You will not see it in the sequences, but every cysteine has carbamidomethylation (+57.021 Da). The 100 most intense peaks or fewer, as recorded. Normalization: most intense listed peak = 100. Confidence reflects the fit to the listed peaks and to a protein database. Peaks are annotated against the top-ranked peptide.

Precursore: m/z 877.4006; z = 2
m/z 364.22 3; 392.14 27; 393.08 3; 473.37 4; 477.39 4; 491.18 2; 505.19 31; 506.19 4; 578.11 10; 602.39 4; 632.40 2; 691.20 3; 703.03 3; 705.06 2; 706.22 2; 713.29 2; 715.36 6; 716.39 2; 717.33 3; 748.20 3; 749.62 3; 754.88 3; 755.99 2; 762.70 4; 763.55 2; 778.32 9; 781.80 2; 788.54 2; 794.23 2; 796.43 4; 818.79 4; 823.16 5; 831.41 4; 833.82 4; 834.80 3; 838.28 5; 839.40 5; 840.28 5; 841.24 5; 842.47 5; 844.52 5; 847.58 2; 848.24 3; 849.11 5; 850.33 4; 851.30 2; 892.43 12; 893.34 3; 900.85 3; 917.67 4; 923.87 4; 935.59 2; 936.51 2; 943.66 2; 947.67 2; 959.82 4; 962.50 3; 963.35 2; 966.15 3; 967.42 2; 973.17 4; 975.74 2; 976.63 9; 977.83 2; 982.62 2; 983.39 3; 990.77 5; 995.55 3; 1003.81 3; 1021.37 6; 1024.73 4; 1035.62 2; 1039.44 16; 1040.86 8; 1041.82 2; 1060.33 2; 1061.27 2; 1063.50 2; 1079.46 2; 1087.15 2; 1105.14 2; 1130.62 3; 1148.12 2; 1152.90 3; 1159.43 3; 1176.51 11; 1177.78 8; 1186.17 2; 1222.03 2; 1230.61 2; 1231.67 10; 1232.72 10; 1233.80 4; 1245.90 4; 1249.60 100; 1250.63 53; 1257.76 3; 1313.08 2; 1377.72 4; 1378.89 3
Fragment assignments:
  491.18 y4
  578.11 y5
  691.20 y6
  778.32 y7
  892.43 y8
  1039.44 y9
  1249.60 y11
  392.14 b3
  505.19 b4
  602.39 b5
  715.36 b6
  976.63 b8
  1063.50 b9
  1176.51 b10
  1377.72 b12
  1231.67 y11-H2O
  364.22 a3
  393.08 b3 13C
  506.19 b4 13C
  716.39 b6 13C
  893.34 y8 13C
  977.83 b8 13C
  1250.63 y11 13C
  1378.89 b12 13C
Call: DEFIPLFNSLSNDDQ (confident, 99%)
Modified residues: none; Matched intensity: 57%; Cleavages seen: 10 of 14; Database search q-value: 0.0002; Order not fixed by the main ion series: D1-F3, D13-Q15

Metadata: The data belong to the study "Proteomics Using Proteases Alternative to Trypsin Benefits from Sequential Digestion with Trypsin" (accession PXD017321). The biological material was derived from Schizosaccharomyces pombe OY26. Sample details: strain: oy26; material: whole cell lysate; extract: in-gel digest with AspN. Peptides were produced with Asp-N as the protease. Spectra were acquired by CID fragmentation; the instrument was LTQ Orbitrap Elite. MS2 resolution: low (0.5 m/z tolerance).